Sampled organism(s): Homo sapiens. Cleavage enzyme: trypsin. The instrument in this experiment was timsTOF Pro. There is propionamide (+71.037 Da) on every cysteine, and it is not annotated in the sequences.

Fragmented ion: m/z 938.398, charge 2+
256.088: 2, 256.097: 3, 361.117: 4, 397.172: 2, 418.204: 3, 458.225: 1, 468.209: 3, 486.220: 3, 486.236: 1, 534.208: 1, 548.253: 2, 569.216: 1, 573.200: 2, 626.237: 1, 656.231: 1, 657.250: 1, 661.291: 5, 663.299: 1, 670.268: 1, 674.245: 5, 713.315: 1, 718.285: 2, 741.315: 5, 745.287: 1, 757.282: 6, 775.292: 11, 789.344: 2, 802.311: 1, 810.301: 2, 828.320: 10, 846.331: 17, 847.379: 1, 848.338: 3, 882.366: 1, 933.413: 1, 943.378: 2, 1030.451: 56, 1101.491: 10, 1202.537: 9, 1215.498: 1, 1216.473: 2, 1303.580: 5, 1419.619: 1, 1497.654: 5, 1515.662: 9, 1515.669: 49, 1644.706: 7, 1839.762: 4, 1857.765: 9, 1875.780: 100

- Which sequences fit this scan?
  GCEPDTTAPSGQNENER
Match probability: 0.99

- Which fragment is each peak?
  361.12 is b3, 418.20 is y3, 486.22 is int PDTTA, 573.20 is b5, 656.23 is b6-H2O, 661.29 is y5, 674.25 is b6, 757.28 is b7-H2O, 775.29 is b7, 789.34 is y6, 828.32 is b8-H2O, 846.33 is b8, 933.41 is y8, 943.38 is b9, 1030.45 is y9, 1101.49 is y10, 1202.54 is y11, 1215.50 is b12, 1303.58 is y12, 1497.65 is y14-H2O, 1515.67 is y14, 1644.71 is y15, 1875.78 is prec

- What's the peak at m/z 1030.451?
  m/z 1030.451 is labelled y9, which refers to the last 9 residues (PSGQNENER), charge 1+.

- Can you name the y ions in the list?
  y3, y5, y6, y8, y9, y10, y11, y12, y14 and y15.

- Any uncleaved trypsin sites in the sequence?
  The peptide contains none.